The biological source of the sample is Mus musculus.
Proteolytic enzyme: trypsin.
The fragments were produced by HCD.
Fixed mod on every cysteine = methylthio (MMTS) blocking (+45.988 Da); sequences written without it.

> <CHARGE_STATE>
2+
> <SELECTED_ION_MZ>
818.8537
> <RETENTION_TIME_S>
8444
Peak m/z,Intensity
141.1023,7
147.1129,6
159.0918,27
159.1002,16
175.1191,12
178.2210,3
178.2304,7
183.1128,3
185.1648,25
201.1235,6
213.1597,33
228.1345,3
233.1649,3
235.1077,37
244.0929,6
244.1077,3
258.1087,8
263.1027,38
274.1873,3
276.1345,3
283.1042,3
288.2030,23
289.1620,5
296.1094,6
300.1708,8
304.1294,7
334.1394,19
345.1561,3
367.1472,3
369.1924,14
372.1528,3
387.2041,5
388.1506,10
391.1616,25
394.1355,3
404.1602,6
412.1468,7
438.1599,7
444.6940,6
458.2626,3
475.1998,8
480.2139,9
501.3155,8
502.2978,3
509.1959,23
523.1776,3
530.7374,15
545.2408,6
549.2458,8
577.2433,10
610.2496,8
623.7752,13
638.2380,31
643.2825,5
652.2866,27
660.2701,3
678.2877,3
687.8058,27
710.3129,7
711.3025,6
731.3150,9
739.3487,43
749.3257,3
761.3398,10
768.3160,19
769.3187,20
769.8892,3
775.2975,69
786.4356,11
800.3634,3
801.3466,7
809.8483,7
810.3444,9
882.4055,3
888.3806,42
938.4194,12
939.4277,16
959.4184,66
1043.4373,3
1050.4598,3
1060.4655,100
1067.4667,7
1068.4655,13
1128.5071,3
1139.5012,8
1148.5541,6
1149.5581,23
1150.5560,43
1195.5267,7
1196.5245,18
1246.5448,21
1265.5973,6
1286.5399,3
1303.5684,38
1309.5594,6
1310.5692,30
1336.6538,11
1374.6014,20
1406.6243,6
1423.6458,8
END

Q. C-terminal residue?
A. Arginine, symbol R.

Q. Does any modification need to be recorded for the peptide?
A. No, there is none to report.

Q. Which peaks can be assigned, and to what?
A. 175.1191 y1 | 289.1620 y2 | 438.1599 y3 | 509.1959 y4 | 638.2380 y5 | 775.2975 y6 | 888.3806 y7 | 444.6940 y7(2+) | 959.4184 y8 | 480.2139 y8(2+) | 1060.4655 y9 | 530.7374 y9(2+) | 1246.5448 y10 | 623.7752 y10(2+) | 1303.5684 y11 | 652.2866 y11(2+) | 1374.6014 y12 | 687.8058 y12(2+) | 761.3398 y13(2+) | 263.1027 b2 | 334.1394 b3 | 391.1616 b4 | 577.2433 b5 | 678.2877 b6 | 749.3257 b7 | 1128.5071 b10 | 1043.4373 y9-NH3 | 1286.5399 y11-NH3 | 643.2825 y11-H2O(2+) | 731.3150 b7-H2O | 235.1077 a2 | 549.2458 a5 | 809.8483 prec-H2O(2+) | 810.3444 prec-NH3(2+) | 244.1077 int. GW | 276.1345 int. FAG | 345.1561 int. GWT | 159.0918 immonium W

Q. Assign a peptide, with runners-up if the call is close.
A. DFAGWTALHEACNR
Reliability: confident, 99%

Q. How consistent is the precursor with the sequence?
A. The calculated value is m/z 818.8534, and the resulting error is +0.4 ppm.